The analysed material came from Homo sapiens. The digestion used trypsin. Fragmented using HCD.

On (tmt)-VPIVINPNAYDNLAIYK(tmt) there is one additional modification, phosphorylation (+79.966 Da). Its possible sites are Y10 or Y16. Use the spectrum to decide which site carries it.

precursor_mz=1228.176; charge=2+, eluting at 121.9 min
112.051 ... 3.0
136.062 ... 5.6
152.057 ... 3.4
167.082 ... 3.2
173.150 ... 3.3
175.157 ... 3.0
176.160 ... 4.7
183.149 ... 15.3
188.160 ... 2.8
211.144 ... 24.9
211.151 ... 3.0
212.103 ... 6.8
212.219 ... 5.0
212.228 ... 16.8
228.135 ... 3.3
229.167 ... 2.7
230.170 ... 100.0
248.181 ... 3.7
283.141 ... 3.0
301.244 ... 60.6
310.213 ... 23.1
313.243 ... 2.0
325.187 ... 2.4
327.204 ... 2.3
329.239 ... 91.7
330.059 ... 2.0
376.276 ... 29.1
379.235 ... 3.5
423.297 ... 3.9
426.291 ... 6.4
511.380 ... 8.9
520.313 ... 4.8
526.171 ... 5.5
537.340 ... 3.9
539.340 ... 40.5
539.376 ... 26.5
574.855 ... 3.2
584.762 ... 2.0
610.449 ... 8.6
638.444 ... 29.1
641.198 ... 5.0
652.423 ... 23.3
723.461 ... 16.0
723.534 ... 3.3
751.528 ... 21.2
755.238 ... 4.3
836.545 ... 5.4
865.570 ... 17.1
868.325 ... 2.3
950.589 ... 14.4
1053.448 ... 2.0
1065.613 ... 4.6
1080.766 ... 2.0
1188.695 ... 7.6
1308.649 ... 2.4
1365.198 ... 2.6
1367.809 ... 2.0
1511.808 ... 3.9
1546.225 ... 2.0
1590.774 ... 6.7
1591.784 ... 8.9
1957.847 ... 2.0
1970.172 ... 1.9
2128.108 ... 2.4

Compatible with y2 at 539.340, y3 at 652.423 and y4 at 723.461: Y10. Not compatible: Y16. (tmt)-VPIVINPNAY(ph)DNLAIYK(tmt), with Y10 as the site.

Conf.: confident, 99%
Assignments: 183.15 = int PI-28 | 211.14 = int PI | 212.10 = int NP | 228.14 = int IN | 230.17 = tag ion | 283.14 = int PNA | 301.24 = a1 | 310.21 = int PIV | 325.19 = int INP | 327.20 = int VIN | 329.24 = b1 | 376.28 = y1 | 423.30 = int PIVI | 426.29 = b2 | 511.38 = a3 | 526.17 = int PNAY(ph) | 537.34 = int PIVIN | 539.34 = y2 | 539.38 = b3 | 610.45 = a4 | 638.44 = b4 | 641.20 = int PNAY(ph)D | 652.42 = y3 | 723.46 = y4 | 723.53 = a5 | 751.53 = b5 | 755.24 = int PNAY(ph)DN | 836.55 = y5 | 865.57 = b6 | 950.59 = y6 | 1065.61 = y7 | 1308.65 = y8 | 1590.77 = y11 | 1591.78 = y11 13C